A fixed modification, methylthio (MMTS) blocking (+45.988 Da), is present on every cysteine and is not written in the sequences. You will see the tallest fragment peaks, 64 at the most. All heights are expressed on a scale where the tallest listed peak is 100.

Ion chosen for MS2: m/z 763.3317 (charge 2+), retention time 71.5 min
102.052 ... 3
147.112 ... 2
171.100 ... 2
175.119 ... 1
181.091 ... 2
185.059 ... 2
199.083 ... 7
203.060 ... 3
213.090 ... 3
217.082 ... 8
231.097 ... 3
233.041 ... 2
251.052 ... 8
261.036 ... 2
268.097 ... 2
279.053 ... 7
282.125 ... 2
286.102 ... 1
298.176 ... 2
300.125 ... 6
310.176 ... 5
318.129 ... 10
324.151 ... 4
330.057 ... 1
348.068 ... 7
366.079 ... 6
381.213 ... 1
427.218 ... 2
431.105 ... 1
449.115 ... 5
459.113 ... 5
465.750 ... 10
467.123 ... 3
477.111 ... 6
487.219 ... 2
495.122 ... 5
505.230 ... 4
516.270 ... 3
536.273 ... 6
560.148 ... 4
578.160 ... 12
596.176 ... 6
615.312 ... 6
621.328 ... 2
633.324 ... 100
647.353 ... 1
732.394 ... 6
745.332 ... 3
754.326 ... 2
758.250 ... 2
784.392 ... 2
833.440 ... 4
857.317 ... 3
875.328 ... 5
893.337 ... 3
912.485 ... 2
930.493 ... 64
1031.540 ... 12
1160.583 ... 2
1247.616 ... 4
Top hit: ECSETPTVPPEYK
Match probability: 0.99
Mods: only the fixed ones | Molecular formula: C65H100N14O24S2 | Monoisotopic mass: 1524.6476 Da | Intensity explained: 79% | Bonds covered: 10 of 12 | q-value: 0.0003 | Precursor neutral mass: 1524.649 Da | Residues whose order the peaks leave open: E1-C2, P10-E11
Peak annotations: 147.112: y(1) +K, 310.176: y(2) +Y, 536.273: y(4) +PE, 633.324: y(5) +P, 732.394: y(6) +V, 833.440: y(7) +T, 930.493: y(8) +P, 465.750: y(8)++, 1031.540: y(9) +T, 516.270: y(9)++, 1160.583: y(10) +E, 1247.616: y(11) +S, 366.079: b(3) +ECS, 495.122: b(4) +E, 893.337: b(8), 615.312: y(5)-H2O, 912.485: y(8)-H2O, 261.036: b(2)-H2O, 348.068: b(3)-H2O, 477.111: b(4)-H2O, 578.160: b(5)-H2O, 875.328: b(8)-H2O, 251.052: a(2), 467.123: a(4), 754.326: precursor-H2O++, 217.082: int. SE, 231.097: int. ET, 298.176: int. PTV, 318.129: int. SET, 487.219: int. PPEY, 621.328: int. PTVPPE

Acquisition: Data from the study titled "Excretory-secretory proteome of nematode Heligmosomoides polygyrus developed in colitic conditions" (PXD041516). Taxonomy: Heligmosomoides polygyrus bakeri. Experimental condition: material: excretory-secretory products; time: L4 stage (6 days post infection). For digestion, trypsin was used. Instrument: LTQ Orbitrap Elite.